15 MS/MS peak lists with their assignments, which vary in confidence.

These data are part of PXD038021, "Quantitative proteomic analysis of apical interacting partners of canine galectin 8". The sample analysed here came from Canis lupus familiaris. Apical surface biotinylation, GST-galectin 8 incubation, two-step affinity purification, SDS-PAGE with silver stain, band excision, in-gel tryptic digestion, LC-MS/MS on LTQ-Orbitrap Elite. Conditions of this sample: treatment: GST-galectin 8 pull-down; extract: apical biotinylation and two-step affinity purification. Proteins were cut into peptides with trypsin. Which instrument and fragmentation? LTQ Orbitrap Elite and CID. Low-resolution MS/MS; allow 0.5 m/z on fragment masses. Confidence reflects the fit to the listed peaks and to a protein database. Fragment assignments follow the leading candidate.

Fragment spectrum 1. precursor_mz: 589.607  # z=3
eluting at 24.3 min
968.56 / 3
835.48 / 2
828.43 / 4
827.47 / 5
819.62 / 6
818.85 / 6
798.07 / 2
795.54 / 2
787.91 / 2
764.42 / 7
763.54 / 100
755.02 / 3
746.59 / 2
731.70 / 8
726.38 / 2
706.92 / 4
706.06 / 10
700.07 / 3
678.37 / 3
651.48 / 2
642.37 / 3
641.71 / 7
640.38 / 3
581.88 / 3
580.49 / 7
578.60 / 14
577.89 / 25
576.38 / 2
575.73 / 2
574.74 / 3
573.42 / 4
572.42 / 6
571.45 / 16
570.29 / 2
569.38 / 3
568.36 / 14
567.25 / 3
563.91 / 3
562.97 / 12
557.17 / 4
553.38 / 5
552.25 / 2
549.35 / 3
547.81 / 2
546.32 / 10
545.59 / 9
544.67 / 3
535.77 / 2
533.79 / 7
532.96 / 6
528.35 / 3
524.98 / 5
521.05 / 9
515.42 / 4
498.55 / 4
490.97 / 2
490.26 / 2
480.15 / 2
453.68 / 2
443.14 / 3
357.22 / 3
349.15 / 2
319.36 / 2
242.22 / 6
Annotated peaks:
706.06 y11++
763.54 y12++
827.47 y13++
242.22 b2
357.22 b3
571.45 a5
521.05 y8++ or y4-NH3
What it could be:
  LQDEIQNMKEEM[Dioxidation]AR: outside chance
Measured neutral mass: 1765.799 Da

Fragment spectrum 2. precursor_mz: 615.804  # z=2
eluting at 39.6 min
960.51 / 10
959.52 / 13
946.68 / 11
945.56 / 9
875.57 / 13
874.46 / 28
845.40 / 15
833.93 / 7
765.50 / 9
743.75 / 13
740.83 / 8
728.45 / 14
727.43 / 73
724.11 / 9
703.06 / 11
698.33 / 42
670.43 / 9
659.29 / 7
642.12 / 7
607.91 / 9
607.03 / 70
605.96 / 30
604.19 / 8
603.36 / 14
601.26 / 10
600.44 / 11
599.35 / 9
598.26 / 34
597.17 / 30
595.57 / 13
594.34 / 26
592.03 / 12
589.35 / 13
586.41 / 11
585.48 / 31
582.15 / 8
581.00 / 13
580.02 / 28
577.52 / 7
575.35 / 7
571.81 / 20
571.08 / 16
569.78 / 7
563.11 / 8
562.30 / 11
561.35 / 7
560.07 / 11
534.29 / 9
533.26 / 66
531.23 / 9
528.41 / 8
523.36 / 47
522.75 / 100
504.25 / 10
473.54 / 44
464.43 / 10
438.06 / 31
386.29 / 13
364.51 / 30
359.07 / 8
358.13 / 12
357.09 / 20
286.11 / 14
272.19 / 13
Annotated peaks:
272.19 y2
386.29 y3
533.26 y4
727.43 y5
874.46 y6
438.06 y6++
945.56 y7
473.54 y7++
522.75 y8++
286.11 b3
357.09 b4
504.25 b5
698.33 b6
845.40 b7
959.52 b8
607.03 parent-H2O++
534.29 y4 iso1
728.45 y5 iso1
875.57 y6 iso1
960.51 b8 iso1
What it could be:
  ADVAFH[Carbamidomethyl]FNPR: probable
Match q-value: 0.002; Measured neutral mass: 1229.593 Da; Residues the ladder does not order: A1-D2, P9-R10

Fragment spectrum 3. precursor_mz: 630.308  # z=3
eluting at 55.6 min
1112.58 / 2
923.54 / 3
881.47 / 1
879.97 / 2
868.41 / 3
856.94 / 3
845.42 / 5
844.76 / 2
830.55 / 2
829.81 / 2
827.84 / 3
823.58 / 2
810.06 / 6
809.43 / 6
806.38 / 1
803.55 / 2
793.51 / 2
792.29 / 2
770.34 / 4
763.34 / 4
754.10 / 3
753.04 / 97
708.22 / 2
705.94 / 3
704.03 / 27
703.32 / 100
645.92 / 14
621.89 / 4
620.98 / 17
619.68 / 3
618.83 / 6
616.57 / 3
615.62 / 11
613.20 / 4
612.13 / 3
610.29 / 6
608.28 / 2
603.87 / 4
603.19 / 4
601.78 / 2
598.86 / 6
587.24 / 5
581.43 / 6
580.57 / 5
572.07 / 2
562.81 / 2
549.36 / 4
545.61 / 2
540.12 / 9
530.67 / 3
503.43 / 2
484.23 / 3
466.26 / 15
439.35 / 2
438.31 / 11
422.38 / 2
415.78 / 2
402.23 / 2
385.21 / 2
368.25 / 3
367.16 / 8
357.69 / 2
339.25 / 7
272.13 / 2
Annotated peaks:
830.55 y7
580.57 y10++
645.92 y11++
703.32 y12++
753.04 y13++
809.43 y14++
540.12 y14+++
484.23 b5
608.28 b12++
367.16 b4-H2O
466.26 b5-H2O
368.25 b4-H2O iso1
What it could be:
  EAALVDMVN[Deamidated]DGVEDVRR: probable
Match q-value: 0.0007; Measured neutral mass: 1887.902 Da; Residues the ladder does not order: E1-A3, V8-D10, G11-V12, E13-R17

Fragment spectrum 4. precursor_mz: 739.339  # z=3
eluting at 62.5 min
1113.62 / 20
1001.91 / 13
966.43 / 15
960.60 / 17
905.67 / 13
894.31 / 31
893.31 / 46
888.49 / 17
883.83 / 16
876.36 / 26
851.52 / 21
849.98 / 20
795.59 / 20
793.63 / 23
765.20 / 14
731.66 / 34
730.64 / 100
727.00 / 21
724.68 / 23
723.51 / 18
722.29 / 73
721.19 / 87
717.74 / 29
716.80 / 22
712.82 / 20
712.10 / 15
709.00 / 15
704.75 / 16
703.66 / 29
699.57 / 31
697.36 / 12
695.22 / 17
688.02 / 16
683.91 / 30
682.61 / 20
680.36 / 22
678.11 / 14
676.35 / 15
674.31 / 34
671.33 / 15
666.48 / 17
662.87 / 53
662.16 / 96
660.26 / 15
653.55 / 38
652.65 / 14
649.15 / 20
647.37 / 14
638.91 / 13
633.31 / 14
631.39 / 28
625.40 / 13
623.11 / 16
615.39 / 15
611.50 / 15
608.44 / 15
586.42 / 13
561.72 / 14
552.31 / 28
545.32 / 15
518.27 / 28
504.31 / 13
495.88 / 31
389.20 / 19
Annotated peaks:
389.20 y3
518.27 y4
631.39 y5
851.52 y7
966.43 y8
1113.62 y9
662.16 y11++
727.00 y12++
893.31 b7
495.88 b8++
552.31 b9++
712.10 b12++
793.63 b13++
849.98 b14++
674.31 b11-H2O++
894.31 b7 iso1
What it could be:
  C[Carbamidomethyl]C[Carbamidomethyl]ESNLEPLFN[Deamidated]GYIETLR: secure
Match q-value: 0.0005; Measured neutral mass: 2214.995 Da; Residues the ladder does not order: C1-L6, T16-R18

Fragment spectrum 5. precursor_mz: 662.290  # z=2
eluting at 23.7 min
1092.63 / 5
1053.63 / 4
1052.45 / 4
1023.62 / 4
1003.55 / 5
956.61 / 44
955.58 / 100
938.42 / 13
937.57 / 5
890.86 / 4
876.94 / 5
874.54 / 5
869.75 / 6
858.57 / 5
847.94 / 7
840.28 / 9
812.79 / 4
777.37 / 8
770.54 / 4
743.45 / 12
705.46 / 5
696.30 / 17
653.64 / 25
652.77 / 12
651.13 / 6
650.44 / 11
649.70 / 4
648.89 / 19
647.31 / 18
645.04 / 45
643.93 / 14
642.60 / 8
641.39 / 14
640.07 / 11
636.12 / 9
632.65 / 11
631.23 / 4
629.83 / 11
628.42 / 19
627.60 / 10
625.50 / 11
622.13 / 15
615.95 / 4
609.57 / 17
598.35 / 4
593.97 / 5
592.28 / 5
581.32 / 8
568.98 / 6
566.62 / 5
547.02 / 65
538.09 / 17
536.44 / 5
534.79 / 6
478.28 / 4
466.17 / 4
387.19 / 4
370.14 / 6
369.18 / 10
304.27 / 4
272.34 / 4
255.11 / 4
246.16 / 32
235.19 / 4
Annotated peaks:
272.34 y2
628.42 y5
743.45 y6
858.57 y7
955.58 y8
478.28 y8++
1092.63 y9
547.02 y9++
369.18 b3
466.17 b4
581.32 b5
696.30 b6
938.42 b8
1052.45 b9
255.11 y2-NH3
937.57 y8-H2O
653.64 parent-H2O++
956.61 y8 iso1
What it could be:
  GC[Propionamide]HPDDIENPR: favoured
Measured neutral mass: 1322.565 Da

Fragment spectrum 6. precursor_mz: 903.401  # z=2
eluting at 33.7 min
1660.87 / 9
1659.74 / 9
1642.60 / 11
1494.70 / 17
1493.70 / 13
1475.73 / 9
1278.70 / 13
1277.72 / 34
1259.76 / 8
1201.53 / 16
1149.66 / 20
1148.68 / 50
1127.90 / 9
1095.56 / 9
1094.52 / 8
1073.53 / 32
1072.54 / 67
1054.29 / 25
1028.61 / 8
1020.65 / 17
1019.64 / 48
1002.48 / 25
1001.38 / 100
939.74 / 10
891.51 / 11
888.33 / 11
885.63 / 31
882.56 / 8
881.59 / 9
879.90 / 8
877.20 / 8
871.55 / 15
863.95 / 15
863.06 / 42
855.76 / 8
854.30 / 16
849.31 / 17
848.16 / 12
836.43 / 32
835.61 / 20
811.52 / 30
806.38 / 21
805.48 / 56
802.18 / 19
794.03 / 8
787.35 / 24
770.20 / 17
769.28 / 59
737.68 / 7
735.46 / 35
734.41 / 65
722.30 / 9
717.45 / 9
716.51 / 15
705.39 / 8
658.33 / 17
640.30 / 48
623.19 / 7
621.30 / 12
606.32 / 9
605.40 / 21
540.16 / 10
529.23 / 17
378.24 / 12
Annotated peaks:
529.23 y4
658.33 y5
787.35 y6
1001.38 y8
1072.54 y9
1201.53 y10
1493.70 y12
811.52 y13++
605.40 b5
734.41 b6
805.48 b7
1019.64 b9
1148.68 b10
1277.72 b11
1659.74 b14
640.30 y5-H2O
769.28 y6-H2O
1475.73 y12-H2O
716.51 b6-H2O
1259.76 b11-H2O
606.32 b5 iso1
735.46 b6 iso1
770.20 y6-H2O iso1
806.38 b7 iso1
1002.48 y8 iso1
1020.65 b9 iso1
1073.53 y9 iso1
1149.66 b10 iso1
1278.70 b11 iso1
1660.87 b14 iso1
What it could be:
  LAKEYEATLEEC[Carbamidomethyl]C[Trioxidation]AK: favoured
Measured neutral mass: 1804.787 Da

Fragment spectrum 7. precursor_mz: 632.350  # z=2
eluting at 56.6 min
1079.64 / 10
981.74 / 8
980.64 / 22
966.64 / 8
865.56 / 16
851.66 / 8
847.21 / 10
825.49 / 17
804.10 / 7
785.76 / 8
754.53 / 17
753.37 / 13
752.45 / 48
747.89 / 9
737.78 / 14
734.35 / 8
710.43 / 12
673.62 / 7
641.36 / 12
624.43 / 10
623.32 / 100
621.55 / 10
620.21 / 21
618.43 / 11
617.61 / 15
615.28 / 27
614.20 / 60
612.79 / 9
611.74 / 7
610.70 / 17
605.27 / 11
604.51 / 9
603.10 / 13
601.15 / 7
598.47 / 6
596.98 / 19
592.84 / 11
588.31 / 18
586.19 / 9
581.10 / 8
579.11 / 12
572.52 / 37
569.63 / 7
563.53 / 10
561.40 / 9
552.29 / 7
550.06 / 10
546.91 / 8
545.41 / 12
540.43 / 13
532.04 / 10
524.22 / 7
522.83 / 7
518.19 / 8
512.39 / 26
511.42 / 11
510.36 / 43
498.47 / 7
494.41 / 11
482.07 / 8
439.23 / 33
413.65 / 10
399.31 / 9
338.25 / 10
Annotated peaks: nothing assigned
What it could be: no confident match
Measured neutral mass: 1262.685 Da

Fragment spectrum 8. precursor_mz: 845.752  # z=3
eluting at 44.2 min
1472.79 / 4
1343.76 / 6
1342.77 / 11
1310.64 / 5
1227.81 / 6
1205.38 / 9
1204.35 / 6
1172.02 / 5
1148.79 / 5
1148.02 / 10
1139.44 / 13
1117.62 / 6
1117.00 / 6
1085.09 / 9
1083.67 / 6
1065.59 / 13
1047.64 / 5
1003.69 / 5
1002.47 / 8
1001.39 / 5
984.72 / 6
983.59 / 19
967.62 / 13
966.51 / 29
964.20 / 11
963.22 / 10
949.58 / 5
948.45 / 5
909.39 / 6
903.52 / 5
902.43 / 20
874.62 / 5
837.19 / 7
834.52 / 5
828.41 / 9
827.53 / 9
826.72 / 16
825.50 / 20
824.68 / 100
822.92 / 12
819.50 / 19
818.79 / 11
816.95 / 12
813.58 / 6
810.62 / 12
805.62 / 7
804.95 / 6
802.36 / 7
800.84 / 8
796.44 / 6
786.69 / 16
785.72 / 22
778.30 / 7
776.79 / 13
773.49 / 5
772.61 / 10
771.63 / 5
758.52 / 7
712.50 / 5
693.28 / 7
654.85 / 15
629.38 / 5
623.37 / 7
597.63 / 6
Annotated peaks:
909.39 y7
966.51 y8
1065.59 y9
654.85 y11++
712.50 y12++
963.22 y16++
1083.67 y18++
1148.02 y19++
1204.35 y20++
983.59 b8
1227.81 b10
1342.77 b11
785.72 b13++
948.45 y8-H2O
1047.64 y9-H2O
776.79 y13++ or b13-H2O++
967.62 y8 iso1
984.72 b8 iso1
1343.76 b11 iso1
What it could be:
  KLQIQC[Propionamide]VVEDDKVGTDM[Oxidation]LEER: favoured
Measured neutral mass: 2534.234 Da

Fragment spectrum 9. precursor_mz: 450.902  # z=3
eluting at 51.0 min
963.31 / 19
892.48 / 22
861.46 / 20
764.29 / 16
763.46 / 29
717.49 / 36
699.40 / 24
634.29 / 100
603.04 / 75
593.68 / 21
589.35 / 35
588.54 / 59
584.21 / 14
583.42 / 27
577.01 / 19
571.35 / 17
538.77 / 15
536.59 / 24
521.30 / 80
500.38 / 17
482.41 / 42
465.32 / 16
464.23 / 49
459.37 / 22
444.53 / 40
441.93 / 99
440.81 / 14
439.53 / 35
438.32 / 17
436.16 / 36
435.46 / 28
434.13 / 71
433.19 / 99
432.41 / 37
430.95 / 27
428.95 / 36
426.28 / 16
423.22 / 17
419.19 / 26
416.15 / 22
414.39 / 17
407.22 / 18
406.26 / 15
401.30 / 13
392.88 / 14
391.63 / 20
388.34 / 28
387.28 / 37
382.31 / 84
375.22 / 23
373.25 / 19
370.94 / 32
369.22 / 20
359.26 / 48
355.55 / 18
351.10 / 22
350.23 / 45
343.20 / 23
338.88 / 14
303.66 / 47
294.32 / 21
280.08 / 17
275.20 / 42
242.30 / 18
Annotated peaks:
275.20 y2
388.34 y3
459.37 y4
588.54 y5
717.49 y6
359.26 y6++
444.53 y8++
536.59 y10++
280.08 b2
464.23 b4
521.30 b5
634.29 b6
763.46 b7
382.31 b7++
892.48 b8
482.41 b9++
538.77 b10++
603.04 b11++
571.35 y5-NH3
375.22 b3-H2O
373.25 b7-H2O++
465.32 b4 iso1
764.29 b7 iso1
What it could be:
  C[Trioxidation]KLAGLEEALQK: probable
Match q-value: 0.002; Measured neutral mass: 1349.684 Da; Residues the ladder does not order: C1-K2, L3-A4

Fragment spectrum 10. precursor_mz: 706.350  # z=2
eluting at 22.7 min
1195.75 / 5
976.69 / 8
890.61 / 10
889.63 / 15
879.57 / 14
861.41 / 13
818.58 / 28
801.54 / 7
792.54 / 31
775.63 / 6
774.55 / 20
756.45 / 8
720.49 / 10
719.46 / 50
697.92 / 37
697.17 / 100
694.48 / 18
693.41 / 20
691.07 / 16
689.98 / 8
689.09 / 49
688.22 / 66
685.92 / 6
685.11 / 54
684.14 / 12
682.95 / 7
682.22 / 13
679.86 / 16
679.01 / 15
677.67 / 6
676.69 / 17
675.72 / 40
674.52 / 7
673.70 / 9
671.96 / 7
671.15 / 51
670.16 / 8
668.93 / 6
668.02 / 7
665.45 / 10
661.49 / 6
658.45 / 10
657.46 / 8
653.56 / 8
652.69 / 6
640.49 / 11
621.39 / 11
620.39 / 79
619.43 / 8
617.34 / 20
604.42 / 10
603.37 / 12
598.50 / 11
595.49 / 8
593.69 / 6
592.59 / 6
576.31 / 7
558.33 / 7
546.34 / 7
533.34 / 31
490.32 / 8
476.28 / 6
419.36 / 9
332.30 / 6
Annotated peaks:
332.30 y2
419.36 y3
476.28 y4
533.34 y5
620.39 y6
719.46 y7
818.58 y8
889.63 y9
976.69 y10
693.41 b8
792.54 b9
879.57 b10
619.43 b14++
603.37 y6-NH3
801.54 y8-NH3
576.31 b7-H2O
774.55 b9-H2O
665.45 a8
697.17 parent-H2O++
621.39 y6 iso1
720.49 y7 iso1
775.63 b9-H2O iso1
890.61 y9 iso1
What it could be:
  GFSSGSAVVSGGSR[Deamidated]R: probable
Measured neutral mass: 1410.685 Da; Residues the ladder does not order: G1-G5

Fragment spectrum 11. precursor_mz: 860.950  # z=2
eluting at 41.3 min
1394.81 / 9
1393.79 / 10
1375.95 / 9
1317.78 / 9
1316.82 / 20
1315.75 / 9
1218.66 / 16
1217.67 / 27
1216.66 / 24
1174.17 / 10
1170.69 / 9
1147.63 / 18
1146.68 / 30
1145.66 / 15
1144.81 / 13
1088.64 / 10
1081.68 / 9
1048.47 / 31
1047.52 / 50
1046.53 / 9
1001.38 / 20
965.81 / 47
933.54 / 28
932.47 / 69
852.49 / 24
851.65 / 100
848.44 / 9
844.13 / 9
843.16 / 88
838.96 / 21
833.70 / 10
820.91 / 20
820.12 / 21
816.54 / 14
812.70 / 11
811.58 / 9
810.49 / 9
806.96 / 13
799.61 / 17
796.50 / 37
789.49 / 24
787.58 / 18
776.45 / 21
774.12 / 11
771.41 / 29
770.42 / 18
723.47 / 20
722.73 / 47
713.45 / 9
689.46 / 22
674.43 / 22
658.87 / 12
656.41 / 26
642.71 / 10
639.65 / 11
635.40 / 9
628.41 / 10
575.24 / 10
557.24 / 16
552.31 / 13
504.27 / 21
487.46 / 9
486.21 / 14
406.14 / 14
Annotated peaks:
552.31 y4
776.45 y6
932.47 y8
1047.52 y9
1146.68 y10
1217.67 y11
1316.82 y12
658.87 y12++
722.73 y13++
796.50 y14++
504.27 b4
575.24 b5
674.43 b6
789.49 b7
656.41 b6-H2O
771.41 b7-H2O
1393.79 b13-H2O
851.65 parent-H2O++
933.54 y8 iso1
1048.47 y9 iso1
1147.63 y10 iso1
1218.66 y11 iso1
1317.78 y12 iso1
1394.81 b13-H2O iso1
What it could be:
  EFKVAVN[Deamidated]GVHSLEYK: secure
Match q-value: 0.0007; Measured neutral mass: 1719.885 Da; Residues the ladder does not order: G8-V9, H10-S11, L12-K15

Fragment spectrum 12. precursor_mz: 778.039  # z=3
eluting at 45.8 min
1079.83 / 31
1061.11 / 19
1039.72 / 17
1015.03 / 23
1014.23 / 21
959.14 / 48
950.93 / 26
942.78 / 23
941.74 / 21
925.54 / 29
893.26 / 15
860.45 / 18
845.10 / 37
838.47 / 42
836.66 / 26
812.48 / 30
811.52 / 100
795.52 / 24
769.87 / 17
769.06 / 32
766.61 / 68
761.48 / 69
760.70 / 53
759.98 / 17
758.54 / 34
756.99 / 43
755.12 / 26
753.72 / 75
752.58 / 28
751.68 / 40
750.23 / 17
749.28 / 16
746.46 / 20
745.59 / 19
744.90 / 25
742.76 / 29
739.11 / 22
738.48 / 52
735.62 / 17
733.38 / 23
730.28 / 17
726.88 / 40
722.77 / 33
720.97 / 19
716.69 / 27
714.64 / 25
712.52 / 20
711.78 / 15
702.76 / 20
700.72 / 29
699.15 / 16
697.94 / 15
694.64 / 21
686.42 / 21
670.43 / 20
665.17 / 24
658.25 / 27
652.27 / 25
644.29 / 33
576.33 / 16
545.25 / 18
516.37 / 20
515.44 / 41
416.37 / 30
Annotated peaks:
416.37 y3
515.44 y4
714.64 y6
811.52 y7
925.54 y8
1039.72 y9
744.90 y13++
950.93 y17++
545.25 b4
658.25 b5
761.48 b13++
959.14 b17++
1079.83 y19++ or b19++
812.48 y7 iso1
What it could be:
  C[Propionamide]QEILSVDC[Carbamidomethyl]SSNNPAQVQLR: probable
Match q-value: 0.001; Measured neutral mass: 2331.095 Da; Residues the ladder does not order: C1-E3, S6-V7, D8-S11, A15-Q16, Q18-R20

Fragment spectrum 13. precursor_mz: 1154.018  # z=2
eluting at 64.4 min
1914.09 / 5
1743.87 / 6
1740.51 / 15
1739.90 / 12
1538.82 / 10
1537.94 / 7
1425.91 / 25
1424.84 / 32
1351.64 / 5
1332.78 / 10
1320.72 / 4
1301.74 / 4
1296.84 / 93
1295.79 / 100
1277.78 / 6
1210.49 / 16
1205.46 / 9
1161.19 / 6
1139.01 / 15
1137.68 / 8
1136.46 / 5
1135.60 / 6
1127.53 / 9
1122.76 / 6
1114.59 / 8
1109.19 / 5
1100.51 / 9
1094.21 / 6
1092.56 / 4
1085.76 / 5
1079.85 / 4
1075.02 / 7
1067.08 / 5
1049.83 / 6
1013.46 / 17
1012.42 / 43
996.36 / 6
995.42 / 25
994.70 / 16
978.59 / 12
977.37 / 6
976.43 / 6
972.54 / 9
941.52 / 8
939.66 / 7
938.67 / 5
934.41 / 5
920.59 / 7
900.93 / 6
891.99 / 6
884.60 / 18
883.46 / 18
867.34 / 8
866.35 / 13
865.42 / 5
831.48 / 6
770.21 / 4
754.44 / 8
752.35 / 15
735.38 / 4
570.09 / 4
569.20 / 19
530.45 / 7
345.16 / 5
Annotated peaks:
938.67 y8
1085.76 y9
1295.79 y11
1424.84 y12
1537.94 y13
569.20 b4
770.21 b6
883.46 b7
1012.42 b8
920.59 y8-H2O
1277.78 y11-H2O
752.35 b6-H2O
865.42 b7-H2O
866.35 b7-NH3
995.42 b8-NH3
1092.56 b9-NH3
1205.46 b10-NH3
1351.64 b11-H2O
570.09 b4 iso1
867.34 b7-NH3 iso1
996.36 b8-NH3 iso1
1013.46 b8 iso1
1296.84 y11 iso1
1425.91 y12 iso1
What it could be:
  QC[Trioxidation]C[Carbamidomethyl]ESNLEPLFSGYIETLR: uncertain
Measured neutral mass: 2306.021 Da

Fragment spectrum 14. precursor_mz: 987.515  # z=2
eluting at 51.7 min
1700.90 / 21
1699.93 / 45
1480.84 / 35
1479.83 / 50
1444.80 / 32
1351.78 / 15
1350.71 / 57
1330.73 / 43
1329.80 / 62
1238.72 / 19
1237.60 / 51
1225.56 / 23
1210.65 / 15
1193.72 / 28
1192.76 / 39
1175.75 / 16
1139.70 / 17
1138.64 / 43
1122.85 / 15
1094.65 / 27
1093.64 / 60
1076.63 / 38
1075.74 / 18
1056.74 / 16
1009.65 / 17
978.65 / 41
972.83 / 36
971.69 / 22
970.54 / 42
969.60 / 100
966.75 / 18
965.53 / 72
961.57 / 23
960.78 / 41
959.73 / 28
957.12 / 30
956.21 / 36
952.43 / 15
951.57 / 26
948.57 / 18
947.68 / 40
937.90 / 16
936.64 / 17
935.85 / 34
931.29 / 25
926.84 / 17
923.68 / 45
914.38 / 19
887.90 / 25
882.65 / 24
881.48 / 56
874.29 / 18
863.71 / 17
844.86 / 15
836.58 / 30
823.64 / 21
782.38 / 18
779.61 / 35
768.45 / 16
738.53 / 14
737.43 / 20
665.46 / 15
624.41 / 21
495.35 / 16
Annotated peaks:
495.35 y4
624.41 y5
737.43 y6
836.58 y7
965.53 y8
1093.64 y9
1192.76 y10
1329.80 y11
665.46 y11++
1444.80 y12
779.61 y13++
931.29 y16++
782.38 b7
881.48 b8
1009.65 b9
1138.64 b10
1237.60 b11
1350.71 b12
1479.83 b13
1699.93 b15
1175.75 y10-NH3
978.65 parent-H2O++
882.65 b8 iso1
1094.65 y9 iso1
1139.70 b10 iso1
1193.72 y10 iso1
1238.72 b11 iso1
1330.73 y11 iso1
1351.78 b12 iso1
1480.84 b13 iso1
1700.90 b15 iso1
What it could be:
  LSSELN[Deamidated]HVQEVLEGYKK: secure
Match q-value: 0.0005; Measured neutral mass: 1973.015 Da; Residues the ladder does not order: S2-E4, G14-Y15

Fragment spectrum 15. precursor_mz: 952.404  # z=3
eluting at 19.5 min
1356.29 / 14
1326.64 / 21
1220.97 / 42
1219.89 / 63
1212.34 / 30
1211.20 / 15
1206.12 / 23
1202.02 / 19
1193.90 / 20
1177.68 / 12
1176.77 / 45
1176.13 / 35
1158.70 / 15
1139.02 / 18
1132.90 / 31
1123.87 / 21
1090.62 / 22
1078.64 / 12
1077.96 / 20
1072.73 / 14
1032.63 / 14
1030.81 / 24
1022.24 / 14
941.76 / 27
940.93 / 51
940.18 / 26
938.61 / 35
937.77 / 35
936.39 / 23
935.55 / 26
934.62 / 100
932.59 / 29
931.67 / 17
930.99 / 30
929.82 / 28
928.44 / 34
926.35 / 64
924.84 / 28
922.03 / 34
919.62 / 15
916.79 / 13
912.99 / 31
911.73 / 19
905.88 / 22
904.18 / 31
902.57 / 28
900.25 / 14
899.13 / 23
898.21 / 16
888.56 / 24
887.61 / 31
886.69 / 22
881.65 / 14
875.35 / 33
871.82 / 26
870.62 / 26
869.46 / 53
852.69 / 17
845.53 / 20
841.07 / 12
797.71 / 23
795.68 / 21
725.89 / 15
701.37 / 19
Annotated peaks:
701.37 y7
1090.62 y11
797.71 y17++
841.07 y18++
869.46 y19++
937.77 y20++
1030.81 y22++
1132.90 y24++
1176.13 y25++
1219.89 y26++
875.35 y28+++
904.18 y29+++
What it could be:
  SGSGQSSGFGQHGSGSGQSSGFGQHESGSGK with an M+1 precursor: uncertain
  SGSGQSSGFGQ[Deamidated]HGSGSGQSSGFGQHESGSGK: outside chance
  SGSGQSSGFGQHGSGSGQ[Deamidated]SSGFGQHESGSGK: outside chance
Measured neutral mass: 2854.190 Da (M+1 peak)